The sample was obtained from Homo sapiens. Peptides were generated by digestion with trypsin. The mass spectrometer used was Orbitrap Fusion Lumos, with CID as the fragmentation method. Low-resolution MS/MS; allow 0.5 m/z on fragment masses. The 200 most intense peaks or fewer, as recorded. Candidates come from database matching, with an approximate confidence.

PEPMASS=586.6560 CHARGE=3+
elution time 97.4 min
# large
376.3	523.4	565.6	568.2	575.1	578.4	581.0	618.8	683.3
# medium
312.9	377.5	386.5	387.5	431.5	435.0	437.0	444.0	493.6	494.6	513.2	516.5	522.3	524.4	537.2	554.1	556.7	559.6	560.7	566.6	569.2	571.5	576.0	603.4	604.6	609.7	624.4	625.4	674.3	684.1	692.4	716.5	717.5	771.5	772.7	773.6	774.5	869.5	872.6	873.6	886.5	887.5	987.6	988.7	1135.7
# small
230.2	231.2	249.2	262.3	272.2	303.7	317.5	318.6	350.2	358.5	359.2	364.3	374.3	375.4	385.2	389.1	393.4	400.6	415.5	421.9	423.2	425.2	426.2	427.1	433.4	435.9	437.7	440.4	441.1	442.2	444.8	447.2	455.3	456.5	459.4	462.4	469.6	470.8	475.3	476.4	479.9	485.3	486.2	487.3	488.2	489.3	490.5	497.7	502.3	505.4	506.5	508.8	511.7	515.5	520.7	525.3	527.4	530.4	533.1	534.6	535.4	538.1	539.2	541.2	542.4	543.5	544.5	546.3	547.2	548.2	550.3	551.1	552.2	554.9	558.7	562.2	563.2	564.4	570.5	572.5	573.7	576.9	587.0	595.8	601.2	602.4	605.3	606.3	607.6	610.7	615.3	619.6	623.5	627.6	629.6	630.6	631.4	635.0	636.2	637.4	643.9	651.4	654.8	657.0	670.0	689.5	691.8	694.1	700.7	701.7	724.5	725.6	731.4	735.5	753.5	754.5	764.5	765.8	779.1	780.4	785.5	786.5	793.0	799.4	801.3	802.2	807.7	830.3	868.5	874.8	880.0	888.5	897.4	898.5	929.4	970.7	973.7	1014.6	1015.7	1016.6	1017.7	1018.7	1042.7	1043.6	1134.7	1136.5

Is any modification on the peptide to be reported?
Yes: a TMT 6/10/11-plex tag on the N-terminus, oxidation on M11 and a TMT 6/10/11-plex tag on K12.

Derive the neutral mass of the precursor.
Neutral mass: 1756.946 Da; formula: (m/z − 1.00728) × 3.

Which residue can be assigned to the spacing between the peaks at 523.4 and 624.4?
The gap comes to 101.0. The residue that fits is threonine (T), residue mass 101.0.

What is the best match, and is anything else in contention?
[+229.1629]-QGSTIGVDFTM[+15.9949]K[+229.1629] - near certain, 99%

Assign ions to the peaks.
312.9 y3^2+
376.3 y1
437.0 b7^2+
444.0 y5^2+
485.3 b3-NH3 or b8-H2O^2+
493.6 y6^2+
494.6 b8^2+
502.3 b3
505.4 y2-H2O
506.5 y2-H2O iso1
523.4 y2
524.4 y2 iso1
568.2 b9^2+
578.4 y8^2+
581.0 precursor-H2O^3+
603.4 b4
618.8 b10^2+
624.4 y3
716.5 b5
717.5 b5 iso1
771.5 y4
773.6 b6
774.5 b6 iso1
868.5 y5-H2O
872.6 b7
886.5 y5
987.6 b8
1042.7 y7
1134.7 b9

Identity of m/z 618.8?
That peak, m/z 618.8, is b10^2+: the first 10 residues (QGSTIGVDFT), charge 2+.

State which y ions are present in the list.
y1, y2, y3, y4, y5, y6, y7 and y8.

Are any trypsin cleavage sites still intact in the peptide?
Zero missed sites.

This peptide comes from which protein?
Ras-related protein Rab-43 (RAB43, Q86YS6), residues 47 to 58.